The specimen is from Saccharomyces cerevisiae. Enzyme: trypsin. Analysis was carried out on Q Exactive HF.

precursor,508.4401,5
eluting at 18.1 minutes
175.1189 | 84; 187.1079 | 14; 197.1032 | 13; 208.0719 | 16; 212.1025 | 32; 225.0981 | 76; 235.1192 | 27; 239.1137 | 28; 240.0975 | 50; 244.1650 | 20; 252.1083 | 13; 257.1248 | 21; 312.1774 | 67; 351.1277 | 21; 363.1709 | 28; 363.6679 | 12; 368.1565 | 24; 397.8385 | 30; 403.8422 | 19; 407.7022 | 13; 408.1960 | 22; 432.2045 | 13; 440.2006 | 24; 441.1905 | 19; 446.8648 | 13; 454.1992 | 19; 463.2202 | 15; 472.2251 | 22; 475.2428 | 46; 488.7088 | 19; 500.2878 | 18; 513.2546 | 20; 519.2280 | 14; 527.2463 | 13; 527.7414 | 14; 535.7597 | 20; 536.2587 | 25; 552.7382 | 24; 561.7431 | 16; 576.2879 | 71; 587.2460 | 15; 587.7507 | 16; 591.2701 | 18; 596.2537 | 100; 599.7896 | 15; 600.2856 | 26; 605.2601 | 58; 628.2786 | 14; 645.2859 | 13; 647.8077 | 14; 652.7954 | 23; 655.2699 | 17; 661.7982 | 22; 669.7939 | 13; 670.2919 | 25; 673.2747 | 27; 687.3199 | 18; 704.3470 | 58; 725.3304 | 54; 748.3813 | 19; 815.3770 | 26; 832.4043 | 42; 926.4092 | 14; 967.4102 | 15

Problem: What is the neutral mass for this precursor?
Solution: Take the m/z, subtract 1.00728, multiply what remains by 5, and you get 2537.164 Da.

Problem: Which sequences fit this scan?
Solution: SHSHSHPHSQSLQQQQQTYHR (confident)

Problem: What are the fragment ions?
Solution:
- 175.1189: y(1) +R
- 312.1774: y(2) +H
- 475.2428: y(3) +Y
- 576.2879: y(4) +T
- 704.3470: y(5) +Q
- 832.4043: y(6) +Q
- 225.0981: b(2) +SH
- 673.2747: b(6)
- 454.1992: b(8) 2+ +PH
- 561.7431: b(10) 2+ +SQ
- 605.2601: b(11) 2+ +S
- 403.8422: b(11) 3+
- 661.7982: b(12) 2+ +L
- 687.3199: y(5)-NH3
- 815.3770: y(6)-NH3
- 407.7022: y(6)-H2O 2+
- 408.1960: y(6)-NH3 2+
- 472.2251: y(7)-NH3 2+
- 535.7597: y(8)-H2O 2+
- 599.7896: y(9)-H2O 2+
- 600.2856: y(9)-NH3 2+
- 655.2699: b(6)-H2O
- 488.7088: b(9)-H2O 2+
- 552.7382: b(10)-H2O 2+
- 596.2537: b(11)-H2O 2+
- 652.7954: b(12)-H2O 2+
- 197.1032: a(2)
- 645.2859: a(6)
- 235.1192: int HP
- 257.1248: int QQ
- 536.2587: y(8)-H2O 2+ iso1
Probably mixed in: SVPNSNSNPDSNHR, charge 3, m/z 508.90; its peaks: b(2) 187.1079, y(4) 513.2546, y(5) 628.2786, y(6) 725.3304, y(8) 926.4092